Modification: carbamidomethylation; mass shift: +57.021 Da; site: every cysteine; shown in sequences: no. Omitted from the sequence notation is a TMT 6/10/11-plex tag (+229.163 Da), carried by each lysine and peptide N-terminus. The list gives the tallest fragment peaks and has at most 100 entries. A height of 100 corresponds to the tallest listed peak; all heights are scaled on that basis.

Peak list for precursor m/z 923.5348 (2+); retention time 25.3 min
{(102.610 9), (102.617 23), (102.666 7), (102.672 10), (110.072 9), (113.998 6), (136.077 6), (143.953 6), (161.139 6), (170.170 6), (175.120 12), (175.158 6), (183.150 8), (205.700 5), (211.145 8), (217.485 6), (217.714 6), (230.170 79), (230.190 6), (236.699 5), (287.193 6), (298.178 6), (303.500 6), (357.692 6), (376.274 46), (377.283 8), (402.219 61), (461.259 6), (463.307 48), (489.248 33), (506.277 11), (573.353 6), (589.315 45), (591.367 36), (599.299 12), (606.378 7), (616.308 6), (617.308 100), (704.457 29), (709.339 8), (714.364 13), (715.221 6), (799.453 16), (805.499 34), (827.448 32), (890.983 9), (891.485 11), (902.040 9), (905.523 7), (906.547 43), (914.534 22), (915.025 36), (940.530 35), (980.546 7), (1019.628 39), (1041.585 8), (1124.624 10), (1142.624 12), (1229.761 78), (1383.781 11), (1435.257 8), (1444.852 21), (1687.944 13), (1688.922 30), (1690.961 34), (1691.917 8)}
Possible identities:
* GDSQPILTTLQSK 0.99
Modifications: only the fixed ones | Chemical formula: C75[13C]8H142N18[15N]2O26 | Calculated mass: 1845.0613 Da | Mass error: -3.4 ppm | Matched intensity: 74% | Cleavages seen: 12 of 12 | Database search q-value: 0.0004 | Taxon: Gallus gallus | Observed mass: 1845.055 Da
Peak identities: b4 (617.308); tag ion (230.170); y9 (1229.761); b2 (402.219); y2 (463.307); y1 (376.274); a4 (589.315); y6 (906.547); y7 (1019.628); y3 (591.367); precursor-NH3++ (915.025); b7 (940.530); y5 (805.499); b3 (489.248); b6 (827.448); y4 (704.457); precursor-H2O++ (914.534); y11 (1444.852); a6 (799.453); b5 (714.364); b4-H2O (599.299); b9 (1142.624); b11 (1383.781); b9-H2O (1124.624); b8 (1041.585); int PI (211.145); int PI-CO (183.150); y9-H2O++ (606.378); a3 (461.259); y3-H2O (573.353); b1 (287.193)

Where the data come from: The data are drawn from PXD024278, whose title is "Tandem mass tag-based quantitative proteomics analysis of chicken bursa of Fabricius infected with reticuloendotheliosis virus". Sample species: Gallus gallus. Experimental condition: strain: specific-pathogen-free chicken; material: bursa of Fabricius; fraction: 5. The digesting enzyme was trypsin. Setup: Q Exactive Plus, HCD.